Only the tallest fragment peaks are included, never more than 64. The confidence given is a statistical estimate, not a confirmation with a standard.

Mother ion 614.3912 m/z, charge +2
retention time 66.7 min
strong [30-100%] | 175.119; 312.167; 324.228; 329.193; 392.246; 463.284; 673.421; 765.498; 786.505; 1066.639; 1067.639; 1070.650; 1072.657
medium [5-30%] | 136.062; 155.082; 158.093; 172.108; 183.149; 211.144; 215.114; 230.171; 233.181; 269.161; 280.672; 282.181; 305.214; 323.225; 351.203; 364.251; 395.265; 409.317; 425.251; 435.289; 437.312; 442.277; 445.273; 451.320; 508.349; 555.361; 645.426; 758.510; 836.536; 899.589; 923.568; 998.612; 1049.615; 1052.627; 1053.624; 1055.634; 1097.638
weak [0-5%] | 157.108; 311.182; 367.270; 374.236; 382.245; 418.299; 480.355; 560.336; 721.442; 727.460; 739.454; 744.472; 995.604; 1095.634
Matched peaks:
- y1 +R, 175.119
- y3 +PG, 329.193
- y4 +L, 442.277
- y5 +L, 555.361
- y7 +PL, 765.498
- y8 +A, 836.536
- b1 +(+304.21)-S, 392.246
- b2 +A, 463.284
- b3 +P, 560.336
- b4 +L, 673.421
- b5 +L, 786.505
- b6 +L, 899.589
- y1-H2O, 157.108
- y1-NH3, 158.093
- y2-NH3, 215.114
- y3-H2O, 311.182
- y3-NH3, 312.167
- y4-NH3, 425.251
- b2-H2O, 445.273
- a1, 364.251
- a2, 435.289
- a4, 645.426
- a5, 758.510
- PG internal, 155.082
- PL-CO internal, 183.149
- PL internal, 211.144
- APL internal, 282.181
- PLL internal, 324.228
- APLL internal, 395.265
- PLLL internal, 437.312
- whole tag, 305.214
Ranked matches: {"(+304.21)-SAPLLLPGR": "very high, 99%"}
PTMs: a TMTpro tag on the N-terminus | Theoretical neutral mass: 1226.7671 Da | Mass error: +0.6 ppm | Intensity explained: 58% | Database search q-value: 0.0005 | Protein: NAD(P) transhydrogenase, mitochondrial (Nnt, Q61941) | Protein positions: 769-777 | Species: Mus musculus | Order not shown by the fragments: P7-G8

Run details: The biological source of the sample is Mus musculus. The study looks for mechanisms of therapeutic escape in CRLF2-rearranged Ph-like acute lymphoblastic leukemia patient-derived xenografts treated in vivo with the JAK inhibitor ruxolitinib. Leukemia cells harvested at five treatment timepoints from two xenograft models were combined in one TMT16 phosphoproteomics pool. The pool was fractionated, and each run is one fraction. Experimental condition: run type: fraction series; material: leukemia cells from xenograft; health: CRLF2-rearranged Ph-like B-cell acute lymphoblastic leukemia; treatment: ruxolitinib in vivo; extract: TiO2 phosphopeptide enrichment; mixed channels: ruxolitinib 0, 3, 7, 28, 56 days in two xenograft models; fraction: 7. The digest was prepared with trypsin. Note that the data were acquired on Q Exactive HF with HCD fragmentation.